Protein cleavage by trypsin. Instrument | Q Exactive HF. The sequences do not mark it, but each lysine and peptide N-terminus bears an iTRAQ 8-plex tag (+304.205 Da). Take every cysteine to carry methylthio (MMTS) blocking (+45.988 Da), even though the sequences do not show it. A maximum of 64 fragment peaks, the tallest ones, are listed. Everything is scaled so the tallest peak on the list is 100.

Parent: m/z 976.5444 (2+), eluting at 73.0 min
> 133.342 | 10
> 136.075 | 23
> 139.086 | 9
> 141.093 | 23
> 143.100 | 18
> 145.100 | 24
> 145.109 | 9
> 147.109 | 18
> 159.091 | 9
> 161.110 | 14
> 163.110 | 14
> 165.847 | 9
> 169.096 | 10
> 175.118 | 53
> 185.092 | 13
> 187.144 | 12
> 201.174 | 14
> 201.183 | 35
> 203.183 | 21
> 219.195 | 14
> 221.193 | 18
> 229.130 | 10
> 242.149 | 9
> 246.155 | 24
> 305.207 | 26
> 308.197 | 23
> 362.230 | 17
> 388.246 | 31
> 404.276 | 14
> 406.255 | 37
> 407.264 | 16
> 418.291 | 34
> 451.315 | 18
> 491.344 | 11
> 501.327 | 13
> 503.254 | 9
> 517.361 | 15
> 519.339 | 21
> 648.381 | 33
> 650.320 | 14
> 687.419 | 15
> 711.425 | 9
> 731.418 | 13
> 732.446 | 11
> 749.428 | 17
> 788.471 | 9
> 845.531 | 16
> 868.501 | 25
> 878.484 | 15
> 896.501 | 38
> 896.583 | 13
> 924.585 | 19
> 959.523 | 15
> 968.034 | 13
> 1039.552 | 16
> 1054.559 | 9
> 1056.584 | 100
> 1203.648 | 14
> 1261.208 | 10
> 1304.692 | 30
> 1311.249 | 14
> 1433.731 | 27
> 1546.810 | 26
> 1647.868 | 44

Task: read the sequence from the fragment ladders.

The 2+ precursor at m/z 976.5444 corresponds to a neutral mass of 1951.074 Da.

y fragments, read from the C-terminus, starting with one water and one proton (19.018):
y1 175.118: +156.100 = R
y2 246.155: +71.037 = A
y 503.254: +257.099 = possibly A + W, or E + Q (order not shown)
y 650.320: +147.066 = F
y 959.523: +309.203 = a stretch that the mass alone does not identify
y 1056.584: +97.061 = P
y 1203.648: +147.064 = F
y 1304.692: +101.044 = T
y 1433.731: +129.039 = E
y 1546.810: +113.079 = L/I
Remaining mass between the last y ion and MH+: 405.27 = T with the terminal +304.21

The b series goes from the N-terminus, and its starting value is a proton (1.007):
b1 406.255: +405.248 = T with the terminal +304.21
b2 519.339: +113.084 = L/I
b3 648.381: +129.042 = E
b4 749.428: +101.047 = T
b5 896.501: +147.073 = F

From these steps alone: TLETFP[309.203 Da]F[257.099 Da]AR. Each L may be isoleucine.

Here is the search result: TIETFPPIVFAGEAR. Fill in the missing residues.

309.203: PIV, 309.205 by calculation
257.099: AGE, 257.101 by calculation
Total: 1951.072 Da calculated, 1951.074 Da from the precursor.

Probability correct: 0.99
Fragment ions: y_1+ 175.12 | y_2-NH3+ 229.13 | y_2+ 246.16 | int(PPI) 308.20 | b_1+ 406.26 | int(PPIV) 407.26 | a_2+ 491.34 | b_2-H2O+ 501.33 | y_5+ 503.25 | b_2+ 519.34 | b_3+ 648.38 | y_6+ 650.32 | b_4-H2O+ 731.42 | b_4+ 749.43 | a_5+ 868.50 | b_5-H2O+ 878.48 | b_5+ 896.50 | y_9+ 959.52 | p-NH3++ 968.03 | y_10-NH3+ 1039.55 | y_10+ 1056.58 | y_11+ 1203.65 | y_12+ 1304.69 | y_13+ 1433.73 | y_14+ 1546.81